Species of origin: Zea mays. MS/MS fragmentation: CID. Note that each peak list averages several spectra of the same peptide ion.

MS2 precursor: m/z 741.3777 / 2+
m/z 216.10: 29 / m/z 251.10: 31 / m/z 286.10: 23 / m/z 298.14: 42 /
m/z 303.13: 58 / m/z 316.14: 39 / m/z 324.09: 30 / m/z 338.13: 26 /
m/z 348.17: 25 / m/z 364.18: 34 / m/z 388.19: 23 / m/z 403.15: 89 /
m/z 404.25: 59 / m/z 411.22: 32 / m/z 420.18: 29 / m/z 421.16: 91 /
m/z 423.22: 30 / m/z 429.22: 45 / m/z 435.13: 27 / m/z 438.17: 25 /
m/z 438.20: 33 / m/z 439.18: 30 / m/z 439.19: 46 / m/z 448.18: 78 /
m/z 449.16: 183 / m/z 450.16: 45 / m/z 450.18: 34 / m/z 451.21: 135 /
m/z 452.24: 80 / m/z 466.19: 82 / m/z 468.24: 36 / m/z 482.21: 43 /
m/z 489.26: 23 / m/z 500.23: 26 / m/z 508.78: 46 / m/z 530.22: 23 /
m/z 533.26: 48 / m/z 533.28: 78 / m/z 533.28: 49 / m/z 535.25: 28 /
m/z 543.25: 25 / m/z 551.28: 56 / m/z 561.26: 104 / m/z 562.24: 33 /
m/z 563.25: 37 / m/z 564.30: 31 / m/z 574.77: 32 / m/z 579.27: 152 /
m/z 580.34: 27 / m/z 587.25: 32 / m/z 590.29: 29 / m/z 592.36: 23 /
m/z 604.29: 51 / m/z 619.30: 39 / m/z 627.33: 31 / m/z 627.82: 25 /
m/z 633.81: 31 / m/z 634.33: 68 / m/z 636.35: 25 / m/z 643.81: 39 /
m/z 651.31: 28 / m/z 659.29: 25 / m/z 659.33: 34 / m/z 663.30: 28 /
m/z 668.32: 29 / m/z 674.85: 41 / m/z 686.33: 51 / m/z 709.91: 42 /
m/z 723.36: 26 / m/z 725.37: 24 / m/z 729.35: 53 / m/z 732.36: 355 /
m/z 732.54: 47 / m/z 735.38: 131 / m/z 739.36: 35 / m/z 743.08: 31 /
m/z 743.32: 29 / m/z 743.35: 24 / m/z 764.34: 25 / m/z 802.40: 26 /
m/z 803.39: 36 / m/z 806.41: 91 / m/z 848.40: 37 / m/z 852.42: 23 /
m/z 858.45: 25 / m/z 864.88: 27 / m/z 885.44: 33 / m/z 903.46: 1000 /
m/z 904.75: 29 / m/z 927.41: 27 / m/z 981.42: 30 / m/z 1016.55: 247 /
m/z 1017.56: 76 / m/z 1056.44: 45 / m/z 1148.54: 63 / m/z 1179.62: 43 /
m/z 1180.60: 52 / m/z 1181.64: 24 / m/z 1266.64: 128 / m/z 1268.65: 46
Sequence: QSSYLPATTESVAK - confident
PTMs: none; Elemental formula: C64H104N16O24; Cleavages seen: 9 of 13
Explained peaks: 903.46 is y9 | 732.36 is precursor-H2O++ | 1016.55 is y10 | 449.16 is b4-NH3 | 579.27 is b5 | 451.21 is internal-SSYL | 735.38 is y7 | 1266.64 is y12 | 561.26 is b5-H2O | 806.41 is y8 | 466.19 is b4 | 452.24 is y9++ | 448.18 is b4-H2O | 1017.56 is y10 13C | 634.33 is y6 | 404.25 is y4 | 303.13 is b3 | 551.28 is a5 | 729.35 is b7-H2O | 1180.60 is y11 13C | 533.28 is y5 | 508.78 is y10++ | 450.16 is b4-NH3 13C | 1179.62 is y11 | 298.14 is internal-ESV-H2O | 316.14 is internal-ESV | 848.40 is b8 | 364.18 is internal-SYL | 438.20 is a4 | 562.24 is b5-NH3 | 587.25 is internal-PATTES | 251.10 is internal-SY | 216.10 is b2 | 338.13 is internal-SSY | 500.23 is internal-PATTE | 659.29 is b6-NH3 | 286.10 is b3-NH3